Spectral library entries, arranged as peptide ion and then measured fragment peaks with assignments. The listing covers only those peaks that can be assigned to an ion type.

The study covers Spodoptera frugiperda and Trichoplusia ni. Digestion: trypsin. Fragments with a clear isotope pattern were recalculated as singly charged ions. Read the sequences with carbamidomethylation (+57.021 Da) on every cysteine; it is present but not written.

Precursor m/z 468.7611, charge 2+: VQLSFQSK
120.081	9	F immonium
129.102	7	y1-H2O
130.087	5	y1-NH3
147.112	6	y1
201.124	5	int(LS)
211.108	21	b2-NH3
228.134	45	b2
234.145	16	y2
276.135	5	int(FQ)
362.204	5	y3
410.224	6	y7-H2O^2
509.275	17	y4
596.304	52	y5
709.389	100	y6
820.425	30	y7-NH3
837.458	7	y7
Confidence in the match: near certain

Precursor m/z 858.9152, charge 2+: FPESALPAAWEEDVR
120.081	2	F immonium
175.120	2	y1
199.108	1	int(PE-CO)
217.134	4	a2
227.103	5	int(PE)
240.134	1	int(PAA)
245.129	4	b2
274.188	15	y2
296.124	2	int(PES-H2O)
314.135	5	int(PES)
374.171	3	b3
385.172	7	int(PESA)
389.214	1	y3
461.205	2	b4
498.257	5	int(PESAL)
504.247	6	a5
514.228	4	b5-H2O
518.256	2	y4
532.240	5	b5
617.331	9	a6
627.319	1	b6-H2O
645.326	3	b6
647.302	2	y5
833.379	4	y6
904.420	5	y7
975.453	5	y8
1054.500	3	y9-H2O
1072.507	100	y9
1185.593	13	y10
1256.627	10	y11
1343.656	12	y12
1454.682	2	y13-H2O
1472.708	10	y13
Confidence in the match: near certain

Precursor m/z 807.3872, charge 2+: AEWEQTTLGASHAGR
159.092	67	W immonium
173.092	4	a2
201.087	6	b2
232.141	6	y2
258.109	3	int(EQ)
288.135	4	int(EW-CO)
298.121	3	int(EW-H2O)
303.177	5	y3
316.129	18	int(EW)
387.168	18	b3
440.238	5	y4
444.186	4	int(WEQ)
516.209	13	b4
527.267	18	y5
541.276	4	y11-NH3^2
598.309	14	y6
614.304	3	y12^2
655.329	87	y7
698.830	6	y13-NH3^2
707.349	4	y13^2
768.414	50	y8
851.452	5	y9-H2O
852.420	4	y9-NH3
869.460	74	y9
952.493	4	y10-H2O
970.511	100	y10
1080.560	6	y11-H2O
1081.545	6	y11-NH3
1098.565	72	y11
1209.585	7	y12-H2O
1227.610	52	y12
Confidence in the match: near certain